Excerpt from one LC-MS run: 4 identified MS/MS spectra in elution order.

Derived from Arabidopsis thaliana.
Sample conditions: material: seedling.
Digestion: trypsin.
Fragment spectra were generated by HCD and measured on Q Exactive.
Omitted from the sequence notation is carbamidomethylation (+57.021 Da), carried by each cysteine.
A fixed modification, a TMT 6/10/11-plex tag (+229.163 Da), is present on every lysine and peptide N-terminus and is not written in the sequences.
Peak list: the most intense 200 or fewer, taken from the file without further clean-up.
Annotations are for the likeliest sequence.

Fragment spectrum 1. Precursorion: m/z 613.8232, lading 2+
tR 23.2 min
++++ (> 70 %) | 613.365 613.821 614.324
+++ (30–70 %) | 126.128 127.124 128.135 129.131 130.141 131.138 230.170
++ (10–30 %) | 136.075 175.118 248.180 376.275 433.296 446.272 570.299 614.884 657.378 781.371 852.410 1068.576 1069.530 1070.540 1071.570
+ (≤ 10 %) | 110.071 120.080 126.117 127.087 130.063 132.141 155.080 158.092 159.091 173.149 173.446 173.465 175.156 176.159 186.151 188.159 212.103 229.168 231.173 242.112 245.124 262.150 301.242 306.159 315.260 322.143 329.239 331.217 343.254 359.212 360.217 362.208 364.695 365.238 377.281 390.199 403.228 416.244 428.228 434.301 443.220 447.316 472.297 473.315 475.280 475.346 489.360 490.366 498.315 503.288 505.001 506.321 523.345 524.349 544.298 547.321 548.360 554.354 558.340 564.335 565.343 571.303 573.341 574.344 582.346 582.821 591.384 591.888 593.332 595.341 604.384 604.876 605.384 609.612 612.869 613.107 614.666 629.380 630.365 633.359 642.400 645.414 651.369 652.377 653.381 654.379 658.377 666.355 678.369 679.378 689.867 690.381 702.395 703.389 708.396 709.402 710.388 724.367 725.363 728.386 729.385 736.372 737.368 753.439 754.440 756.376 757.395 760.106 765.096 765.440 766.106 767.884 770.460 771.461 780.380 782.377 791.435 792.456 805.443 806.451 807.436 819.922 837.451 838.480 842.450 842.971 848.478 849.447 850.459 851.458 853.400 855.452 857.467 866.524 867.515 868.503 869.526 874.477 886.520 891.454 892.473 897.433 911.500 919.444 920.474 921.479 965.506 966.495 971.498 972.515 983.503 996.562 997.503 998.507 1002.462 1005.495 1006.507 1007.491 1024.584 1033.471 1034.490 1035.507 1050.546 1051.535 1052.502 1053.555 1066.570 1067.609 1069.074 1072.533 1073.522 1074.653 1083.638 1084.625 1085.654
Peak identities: {"175.118": "y1 +R", "262.150": "y2 +S", "446.272": "y4 +AI", "724.367": "y6 +YD", "837.451": "y7 +L", "390.199": "b1 +C", "503.288": "b2 +L", "666.355": "b3 +Y", "781.371": "b4 +D", "852.410": "b5 +A", "965.506": "b6 +I", "158.092": "y1-NH3", "245.124": "y2-NH3", "362.208": "a1", "613.821": "precursor^2", "136.075": "Imm-Y", "230.170": "intact tag", "126.117": "reporter", "126.128": "reporter", "127.124": "reporter", "128.135": "reporter", "129.131": "reporter", "130.141": "reporter", "131.138": "reporter", "132.141": "reporter+i", "231.173": "intact tag+i", "614.324": "precursor^2+i", "782.377": "b4+i"}
Call: CLYDAISR
Confidence: secure, 99%
Close rivals: -
Explained intensity: 44%

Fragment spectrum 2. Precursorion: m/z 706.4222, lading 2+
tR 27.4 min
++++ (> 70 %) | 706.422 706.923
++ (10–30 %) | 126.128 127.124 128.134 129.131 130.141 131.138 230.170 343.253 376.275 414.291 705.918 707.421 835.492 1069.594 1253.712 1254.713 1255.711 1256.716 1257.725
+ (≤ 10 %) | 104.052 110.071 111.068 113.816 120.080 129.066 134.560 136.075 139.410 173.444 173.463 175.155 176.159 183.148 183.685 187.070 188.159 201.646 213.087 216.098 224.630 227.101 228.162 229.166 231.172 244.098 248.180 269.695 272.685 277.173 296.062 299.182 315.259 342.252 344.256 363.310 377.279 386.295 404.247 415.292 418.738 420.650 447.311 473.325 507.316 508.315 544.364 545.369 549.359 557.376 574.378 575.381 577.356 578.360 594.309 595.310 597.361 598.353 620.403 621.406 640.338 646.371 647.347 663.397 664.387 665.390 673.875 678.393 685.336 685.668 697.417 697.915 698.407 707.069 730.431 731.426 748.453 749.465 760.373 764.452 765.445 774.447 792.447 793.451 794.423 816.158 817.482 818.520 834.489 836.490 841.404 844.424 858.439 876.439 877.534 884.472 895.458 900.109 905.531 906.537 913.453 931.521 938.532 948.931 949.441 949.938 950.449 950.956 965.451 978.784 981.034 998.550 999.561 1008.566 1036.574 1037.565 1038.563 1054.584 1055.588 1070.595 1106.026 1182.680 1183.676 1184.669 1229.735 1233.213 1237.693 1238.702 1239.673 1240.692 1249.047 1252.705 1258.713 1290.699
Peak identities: {"376.275": "y1 +K", "507.316": "y2 +M", "620.403": "y3 +L", "748.453": "y4 +Q", "835.492": "y5 +S", "998.550": "y6 +Y", "1069.594": "y7 +A", "343.253": "b1 +L", "414.291": "b2 +A", "577.356": "b3 +Y", "664.387": "b4 +S", "792.447": "b5 +Q", "905.531": "b6 +L", "1036.574": "b7 +M", "817.482": "y5-H2O", "646.371": "b4-H2O", "315.259": "a1", "386.295": "a2", "549.359": "a3", "764.452": "a5", "877.534": "a6", "697.417": "precursor-H2O^2", "697.915": "precursor-NH3^2", "706.422": "precursor^2", "216.098": "internal-SQ", "104.052": "Imm-M", "136.075": "Imm-Y", "230.170": "intact tag", "126.128": "reporter", "127.124": "reporter", "128.134": "reporter", "129.131": "reporter", "130.141": "reporter", "131.138": "reporter", "231.172": "intact tag+i", "344.256": "b1+i", "377.279": "y1+i", "415.292": "b2+i", "508.315": "y2+i", "578.360": "b3+i", "621.406": "y3+i", "665.390": "b4+i", "706.923": "precursor^2+i", "707.421": "precursor^2+2i", "793.451": "b5+i", "836.490": "y5+i", "906.537": "b6+i", "999.561": "y6+i", "1070.595": "y7+i"}
Call: LAYSQLMK
Confidence: secure, 99%
Close rivals: -
Explained intensity: 69%

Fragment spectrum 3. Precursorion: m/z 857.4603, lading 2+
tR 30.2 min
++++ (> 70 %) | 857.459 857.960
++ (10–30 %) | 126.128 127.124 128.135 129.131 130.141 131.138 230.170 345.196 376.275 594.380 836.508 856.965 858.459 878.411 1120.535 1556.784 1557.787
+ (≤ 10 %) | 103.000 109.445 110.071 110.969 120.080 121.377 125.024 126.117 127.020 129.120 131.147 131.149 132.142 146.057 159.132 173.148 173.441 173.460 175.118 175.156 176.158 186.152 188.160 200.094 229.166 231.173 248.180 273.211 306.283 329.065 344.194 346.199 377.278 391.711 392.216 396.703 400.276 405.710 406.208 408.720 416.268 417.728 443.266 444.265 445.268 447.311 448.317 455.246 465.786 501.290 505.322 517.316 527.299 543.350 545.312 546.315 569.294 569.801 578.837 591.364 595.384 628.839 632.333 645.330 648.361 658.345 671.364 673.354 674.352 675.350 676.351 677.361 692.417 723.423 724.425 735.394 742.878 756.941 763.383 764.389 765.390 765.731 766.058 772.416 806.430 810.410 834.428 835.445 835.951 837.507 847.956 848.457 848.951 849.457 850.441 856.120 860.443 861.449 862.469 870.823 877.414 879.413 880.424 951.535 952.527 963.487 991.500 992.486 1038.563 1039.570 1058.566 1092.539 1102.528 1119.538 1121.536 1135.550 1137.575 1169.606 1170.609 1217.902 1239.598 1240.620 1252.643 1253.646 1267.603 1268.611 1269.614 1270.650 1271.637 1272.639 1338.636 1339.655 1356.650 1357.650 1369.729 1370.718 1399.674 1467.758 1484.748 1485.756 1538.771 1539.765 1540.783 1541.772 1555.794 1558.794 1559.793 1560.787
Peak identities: {"376.275": "y1 +K", "447.311": "y2 +A", "594.380": "y3 +F", "723.423": "y4 +E", "836.508": "y5 +L", "951.535": "y6 +D", "1038.563": "y7 +S", "1169.606": "y8 +M", "1270.650": "y9 +T", "1369.729": "y10 +V", "345.196": "b1 +D", "444.265": "b2 +V", "545.312": "b3 +T", "676.351": "b4 +M", "763.383": "b5 +S", "878.411": "b6 +D", "991.500": "b7 +L", "1120.535": "b8 +E", "1267.603": "b9 +F", "1338.636": "b10 +A", "1252.643": "y9-H2O", "527.299": "b3-H2O", "658.345": "b4-H2O", "1102.528": "b8-H2O", "416.268": "a2", "517.316": "a3", "648.361": "a4", "735.394": "a5", "1092.539": "a8", "848.457": "precursor-H2O^2", "857.459": "precursor^2", "120.080": "Imm-F", "230.170": "intact tag", "126.117": "reporter", "126.128": "reporter", "127.124": "reporter", "128.135": "reporter", "129.131": "reporter", "130.141": "reporter", "131.138": "reporter", "131.147": "reporter", "131.149": "reporter", "132.142": "reporter+i", "231.173": "intact tag+i", "346.199": "b1+i", "377.278": "y1+i", "445.268": "b2+i", "448.317": "y2+i", "546.315": "b3+i", "595.384": "y3+i", "677.361": "b4+i", "724.425": "y4+i", "764.389": "b5+i", "837.507": "y5+i", "848.951": "precursor-H2O^2+i", "849.457": "precursor-H2O^2+2i", "857.960": "precursor^2+i", "858.459": "precursor^2+2i", "879.413": "b6+i", "1039.570": "y7+i", "1121.536": "b8+i", "1170.609": "y8+i", "1253.646": "y9-H2O+i", "1268.611": "b9+i", "1269.614": "b9+2i"}
Call: DVTMSDLEFAK
Confidence: secure, 99%
Close rivals: -
Explained intensity: 79%

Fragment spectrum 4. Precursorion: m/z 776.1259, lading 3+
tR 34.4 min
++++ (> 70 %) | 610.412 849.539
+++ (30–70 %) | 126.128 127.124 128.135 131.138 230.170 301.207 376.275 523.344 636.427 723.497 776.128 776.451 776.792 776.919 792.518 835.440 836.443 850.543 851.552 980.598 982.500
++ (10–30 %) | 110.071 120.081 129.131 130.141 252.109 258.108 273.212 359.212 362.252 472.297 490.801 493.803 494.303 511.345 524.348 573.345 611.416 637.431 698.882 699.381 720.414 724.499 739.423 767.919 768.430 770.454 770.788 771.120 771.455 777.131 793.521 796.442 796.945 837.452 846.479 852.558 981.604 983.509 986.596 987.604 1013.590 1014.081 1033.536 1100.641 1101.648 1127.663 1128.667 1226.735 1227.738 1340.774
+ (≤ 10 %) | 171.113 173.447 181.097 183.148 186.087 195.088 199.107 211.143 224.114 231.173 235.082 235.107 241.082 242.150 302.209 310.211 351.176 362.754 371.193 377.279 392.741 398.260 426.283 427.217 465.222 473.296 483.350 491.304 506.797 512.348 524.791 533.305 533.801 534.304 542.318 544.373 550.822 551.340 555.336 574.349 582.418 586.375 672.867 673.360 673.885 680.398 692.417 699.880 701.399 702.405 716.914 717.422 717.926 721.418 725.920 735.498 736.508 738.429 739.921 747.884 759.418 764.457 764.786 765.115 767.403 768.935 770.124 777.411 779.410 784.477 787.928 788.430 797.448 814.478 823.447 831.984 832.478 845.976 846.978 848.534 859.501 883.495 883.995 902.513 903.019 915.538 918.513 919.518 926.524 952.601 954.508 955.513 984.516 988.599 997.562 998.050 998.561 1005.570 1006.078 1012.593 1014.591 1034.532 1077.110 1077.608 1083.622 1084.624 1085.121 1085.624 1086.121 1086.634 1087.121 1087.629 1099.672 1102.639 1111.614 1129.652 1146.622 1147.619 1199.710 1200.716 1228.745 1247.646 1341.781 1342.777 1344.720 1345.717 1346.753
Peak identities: {"376.275": "y1 +K", "523.344": "y2 +F", "636.427": "y3 +I", "735.498": "y4 +V", "792.518": "y5 +G", "849.539": "y6 +G", "986.596": "y7 +H", "493.803": "y7^2", "1100.641": "y8 +N", "550.822": "y8^2", "1199.710": "y9 +V", "673.885": "y10^2 +F", "1013.590": "y16^2", "301.207": "b1 +A", "398.260": "b2 +P", "511.345": "b3 +I", "610.412": "b4 +V", "723.497": "b5 +L", "980.598": "b7 +QE", "1127.663": "b8 +F", "1226.735": "b9 +V", "1340.774": "b10 +N", "739.423": "b11^2 +H", "796.442": "b13^2 +GG", "845.976": "b14^2 +V", "902.513": "b15^2 +I", "1083.622": "y8-NH3", "759.418": "b12-NH3^2", "787.928": "b13-NH3^2", "273.212": "a1", "483.350": "a3", "582.418": "a4", "952.601": "a7", "1099.672": "a8", "770.124": "precursor-H2O^3", "770.454": "precursor-NH3^3", "776.128": "precursor^3", "183.148": "internal-PI-CO", "195.088": "internal-HG", "211.143": "internal-PI", "224.114": "internal-NH-CO", "242.150": "internal-LQ", "252.109": "internal-NH", "258.108": "internal-QE", "310.211": "internal-PIV", "351.176": "internal-VNH", "371.193": "internal-LQE", "680.398": "internal-PIVLQE", "110.071": "Imm-H", "120.081": "Imm-F", "230.170": "intact tag", "126.128": "reporter", "127.124": "reporter", "128.135": "reporter", "129.131": "reporter", "130.141": "reporter", "131.138": "reporter", "231.173": "intact tag+i", "302.209": "b1+i", "377.279": "y1+i", "494.303": "y7^2+i", "512.348": "b3+i", "524.348": "y2+i", "611.416": "b4+i", "637.431": "y3+i", "724.499": "b5+i", "736.508": "y4+i", "739.921": "b11^2+i", "770.788": "precursor-NH3^3+i", "771.120": "precursor-NH3^3+2i", "771.455": "precursor-NH3^3+3i", "788.430": "b13-NH3^2+i", "793.521": "y5+i", "796.945": "b13^2+i", "797.448": "b13^2+2i", "846.479": "b14^2+i", "846.978": "b14^2+2i", "850.543": "y6+i", "851.552": "y6+2i", "852.558": "y6+3i", "903.019": "b15^2+i", "981.604": "b7+i", "987.604": "y7+i", "988.599": "y7+2i", "1084.624": "y8-NH3+i", "1101.648": "y8+i", "1128.667": "b8+i", "1200.716": "y9+i", "1227.738": "b9+i", "1228.745": "b9+2i", "1341.781": "b10+i", "1342.777": "b10+2i"}
Call: APIVLQEFVNHGGVIFK
Confidence: secure, 99%
Close rivals: -
Explained intensity: 61% | Protein match: Inositol-tetrakisphosphate 1-kinase 1 (ITPK1, Q9SBA5) | Protein positions: 172-188 | Species: Arabidopsis thaliana